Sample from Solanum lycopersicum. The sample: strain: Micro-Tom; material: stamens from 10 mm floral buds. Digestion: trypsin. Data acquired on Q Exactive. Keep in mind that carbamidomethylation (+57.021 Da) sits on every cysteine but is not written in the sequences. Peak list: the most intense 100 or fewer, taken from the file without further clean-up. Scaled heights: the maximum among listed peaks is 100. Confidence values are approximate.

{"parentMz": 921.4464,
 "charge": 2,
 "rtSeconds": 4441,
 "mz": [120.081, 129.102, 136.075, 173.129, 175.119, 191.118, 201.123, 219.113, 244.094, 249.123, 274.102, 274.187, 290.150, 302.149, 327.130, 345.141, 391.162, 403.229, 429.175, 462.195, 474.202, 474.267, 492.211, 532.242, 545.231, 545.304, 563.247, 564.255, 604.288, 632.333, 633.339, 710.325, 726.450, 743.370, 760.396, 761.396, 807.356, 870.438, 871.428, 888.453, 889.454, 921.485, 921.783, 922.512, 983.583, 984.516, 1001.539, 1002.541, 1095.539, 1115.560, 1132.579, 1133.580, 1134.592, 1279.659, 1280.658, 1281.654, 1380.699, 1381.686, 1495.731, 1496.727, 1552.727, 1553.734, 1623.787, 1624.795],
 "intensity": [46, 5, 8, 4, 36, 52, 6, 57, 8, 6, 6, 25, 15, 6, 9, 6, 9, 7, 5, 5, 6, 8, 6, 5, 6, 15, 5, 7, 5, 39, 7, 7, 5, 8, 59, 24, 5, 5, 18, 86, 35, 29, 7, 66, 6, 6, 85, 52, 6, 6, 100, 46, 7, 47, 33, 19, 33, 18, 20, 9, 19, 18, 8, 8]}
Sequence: AFAGDTFMLQQSAAEVR (prob. 99%)
Modified residues: none; Intensity explained: 83%; Bond coverage: 15 of 16; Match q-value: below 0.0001; Measured neutral mass: 1840.878 Da
Marked peaks: 175.119 y1, 274.187 y2, 403.229 y3, 474.267 y4, 545.304 y5, 632.333 y6, 760.396 y7, 888.453 y8, 1001.539 y9, 1132.579 y10, 1279.659 y11, 1380.699 y12, 1495.731 y13, 1552.727 y14, 1623.787 y15, 219.113 b2, 290.150 b3, 462.195 b5, 563.247 b6, 743.370 y7-NH3, 870.438 y8-H2O, 871.428 y8-NH3, 984.516 y9-NH3, 1115.560 y10-NH3, 545.231 b6-H2O, 191.118 a2, 244.094 internal AGD, 249.123 internal TF, 274.102 internal GDT, 345.141 internal AGDT, 391.162 internal FAGD, 120.081 immonium F, 633.339 y6+i, 761.396 y7+i, 889.454 y8+i, 1002.541 y9+i, 1133.580 y10+i, 1134.592 y10+2i, 1280.658 y11+i, 1281.654 y11+2i, 1496.727 y13+i, 1553.734 y14+i, 1624.795 y15+i